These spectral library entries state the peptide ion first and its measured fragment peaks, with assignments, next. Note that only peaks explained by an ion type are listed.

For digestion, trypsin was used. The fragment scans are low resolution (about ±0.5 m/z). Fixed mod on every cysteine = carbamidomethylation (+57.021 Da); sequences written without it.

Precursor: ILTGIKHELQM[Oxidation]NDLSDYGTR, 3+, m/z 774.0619
496.51 53 y4
497.44 16 y4 isotope
698.37 98 y6
698.85 59 y18^3+
735.53 18 a7
746.61 24 b13-H2O^2+ or b7-NH3
755.49 41 b13^2+
811.51 62 y7
812.08 14 b14^2+
847.97 14 y14^2+
892.59 16 b8
912.00 20 y15^2+
913.04 59 b16^2+
926.51 30 y8
997.06 26 y17^2+
1005.68 26 b9
1006.63 16 b9 isotope
1040.55 39 y9
1041.52 17 y9 isotope
1047.57 100 y18^2+
1187.55 19 y10
Confidence: confident, 99%